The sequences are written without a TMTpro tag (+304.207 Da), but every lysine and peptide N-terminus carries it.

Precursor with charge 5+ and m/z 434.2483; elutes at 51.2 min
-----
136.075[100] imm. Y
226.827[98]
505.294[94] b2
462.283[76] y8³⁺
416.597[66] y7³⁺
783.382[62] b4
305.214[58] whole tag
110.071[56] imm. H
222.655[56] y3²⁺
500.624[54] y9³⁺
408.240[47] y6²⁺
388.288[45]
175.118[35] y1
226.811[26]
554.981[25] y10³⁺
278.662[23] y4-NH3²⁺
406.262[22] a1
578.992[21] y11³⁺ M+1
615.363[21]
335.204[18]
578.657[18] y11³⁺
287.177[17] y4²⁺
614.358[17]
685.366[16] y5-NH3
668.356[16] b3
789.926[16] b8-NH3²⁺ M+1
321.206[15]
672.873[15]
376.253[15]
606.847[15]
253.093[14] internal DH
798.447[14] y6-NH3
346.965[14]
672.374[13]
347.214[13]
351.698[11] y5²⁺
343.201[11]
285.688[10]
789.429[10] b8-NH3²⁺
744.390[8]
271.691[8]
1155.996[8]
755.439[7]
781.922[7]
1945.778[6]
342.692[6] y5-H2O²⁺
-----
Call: EAYDHKLEELRR, 0.99
Modified residues: only the fixed ones; Chemical formula: C83[13C]14H157N23[15N]4O28; Calculated mass: 2166.2042 Da; Mass error: +0.4 ppm; Explained intensity: 71%; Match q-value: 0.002; Observed mass: 2166.205 Da

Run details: Source organism: Bdellovibrio bacteriovorus HD100. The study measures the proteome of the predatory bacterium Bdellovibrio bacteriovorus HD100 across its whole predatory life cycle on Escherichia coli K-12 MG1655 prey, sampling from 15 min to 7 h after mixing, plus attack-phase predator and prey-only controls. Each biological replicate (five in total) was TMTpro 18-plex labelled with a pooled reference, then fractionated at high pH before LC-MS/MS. Experimental condition: strain: HD100 and K-12 MG1655; material: cell pellet; genotype: wild type; medium: Ca/HEPES buffer. Digestion enzyme: trypsin. Which instrument? Orbitrap Fusion Lumos.